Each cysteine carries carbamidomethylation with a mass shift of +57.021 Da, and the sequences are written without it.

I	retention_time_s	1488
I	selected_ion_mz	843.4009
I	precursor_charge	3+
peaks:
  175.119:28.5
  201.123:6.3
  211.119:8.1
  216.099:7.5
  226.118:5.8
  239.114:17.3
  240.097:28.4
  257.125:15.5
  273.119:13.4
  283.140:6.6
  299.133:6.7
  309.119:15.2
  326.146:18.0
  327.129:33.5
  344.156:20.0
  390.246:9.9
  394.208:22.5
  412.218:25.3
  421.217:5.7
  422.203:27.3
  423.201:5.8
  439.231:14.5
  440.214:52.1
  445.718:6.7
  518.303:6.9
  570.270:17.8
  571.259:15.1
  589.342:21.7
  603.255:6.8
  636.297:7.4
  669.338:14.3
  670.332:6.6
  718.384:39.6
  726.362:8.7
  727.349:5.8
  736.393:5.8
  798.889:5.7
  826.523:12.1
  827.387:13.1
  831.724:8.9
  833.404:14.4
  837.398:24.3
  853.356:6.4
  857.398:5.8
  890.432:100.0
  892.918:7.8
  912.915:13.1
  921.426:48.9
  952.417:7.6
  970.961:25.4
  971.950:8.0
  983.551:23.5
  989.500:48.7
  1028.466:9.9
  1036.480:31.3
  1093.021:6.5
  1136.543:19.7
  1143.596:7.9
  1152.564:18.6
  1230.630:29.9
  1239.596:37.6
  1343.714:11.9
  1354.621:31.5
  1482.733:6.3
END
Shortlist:
- QQSIMVGMGNKDSYVGDEAQSKR [0.99]
Monoisotopic mass: 2527.1795 Da | Mass error: +0.5 ppm | Share of listed intensity explained: 74% | Bond coverage: 19 of 22 | From protein: Actin cytoplasmic A3 (EmuJ_000407200, A0A068XX95) | Organism: Echinococcus multilocularis | Precursor neutral mass: 2527.181 Da | Order taken from the database: N10-K11, S21-K22
Assignments: 890.432 = y8, 440.214 = b4-NH3, 921.426 = y17++, 989.500 = y9, 718.384 = y6, 1239.596 = y11, 327.129 = b3-NH3, 1354.621 = y12, 1036.480 = y19++, 175.119 = y1, 240.097 = b2-NH3, 970.961 = y18++, 837.398 = p-H2O+++, 589.342 = y5, 344.156 = b3, 1136.543 = y21++, 1152.564 = y10, 326.146 = b3-H2O, 570.270 = b5-H2O, 239.114 = b2-H2O, 257.125 = b2, 571.259 = b5-NH3, 439.231 = b4-H2O, 833.404 = y7, 669.338 = b6-H2O, 827.387 = y15++, 912.915 = y17-NH3++, 1028.466 = b10-H2O, 390.246 = y3, 726.362 = b7-H2O, 892.918 = y16++, 636.297 = b12-H2O++, 518.303 = y4, 445.718 = y8++, 1093.021 = y20++, 201.123 = internal-SI, 857.398 = b8-H2O, 727.349 = b7-NH3, 798.889 = y14++
Probably co-isolated: TNGAISSDDIRPALEK, 2+, precursor 843.94. Ions: 216.099 = b2, 273.119 = b3, 1143.596 = y10, 1230.630 = y11, 1343.714 = y12

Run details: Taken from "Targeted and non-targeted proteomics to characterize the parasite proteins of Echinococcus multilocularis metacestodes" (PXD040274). The sample derives from Echinococcus multilocularis. Sample details: material: metacestode vesicle tissue; method: nanoLC C18, Q Exactive, data-dependent label-free. The protease here was trypsin. The experiment used HCD for fragmentation.